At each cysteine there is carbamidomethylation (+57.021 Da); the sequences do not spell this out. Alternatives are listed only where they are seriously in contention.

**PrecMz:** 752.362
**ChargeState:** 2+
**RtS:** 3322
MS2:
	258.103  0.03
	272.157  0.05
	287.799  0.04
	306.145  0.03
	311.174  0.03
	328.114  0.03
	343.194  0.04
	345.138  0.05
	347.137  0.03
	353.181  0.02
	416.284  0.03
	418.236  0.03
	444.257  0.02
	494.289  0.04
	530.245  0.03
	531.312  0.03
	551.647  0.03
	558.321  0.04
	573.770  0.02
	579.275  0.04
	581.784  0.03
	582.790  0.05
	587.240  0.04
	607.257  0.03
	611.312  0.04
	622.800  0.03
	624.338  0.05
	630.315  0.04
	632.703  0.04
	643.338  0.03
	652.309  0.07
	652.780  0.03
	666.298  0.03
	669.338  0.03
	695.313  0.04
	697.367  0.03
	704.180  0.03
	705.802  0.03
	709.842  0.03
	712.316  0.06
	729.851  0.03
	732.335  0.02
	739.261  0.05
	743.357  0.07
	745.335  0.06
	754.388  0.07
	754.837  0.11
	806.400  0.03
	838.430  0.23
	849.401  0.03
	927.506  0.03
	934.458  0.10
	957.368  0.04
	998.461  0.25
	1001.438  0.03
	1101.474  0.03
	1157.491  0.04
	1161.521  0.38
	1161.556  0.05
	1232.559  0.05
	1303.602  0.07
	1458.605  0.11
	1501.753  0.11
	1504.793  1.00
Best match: SLAAYCSQEFSIK (very high, 99%)
Modified residues: only the fixed ones
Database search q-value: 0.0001
Precursor neutral mass: 1502.709 Da
Residues the ladder does not order: S1-L2, S7-E9, S11-K13
Matched peaks:
494.289: y4
838.430: y7
998.461: y8
1161.521: y9
1232.559: y10
1303.602: y11
652.309: y11^2+
272.157: b3
343.194: b4
666.298: b6
1157.491: b10
743.357: parent-18^2+
306.145: internal AAY
345.138: internal SQE

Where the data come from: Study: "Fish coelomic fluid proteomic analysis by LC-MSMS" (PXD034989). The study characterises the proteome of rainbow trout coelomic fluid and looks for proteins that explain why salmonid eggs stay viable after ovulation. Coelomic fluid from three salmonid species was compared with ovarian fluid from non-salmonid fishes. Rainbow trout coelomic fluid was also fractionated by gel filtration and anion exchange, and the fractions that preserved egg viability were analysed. Enzyme used for proteolysis: trypsin. The measurements were made on timsTOF Pro.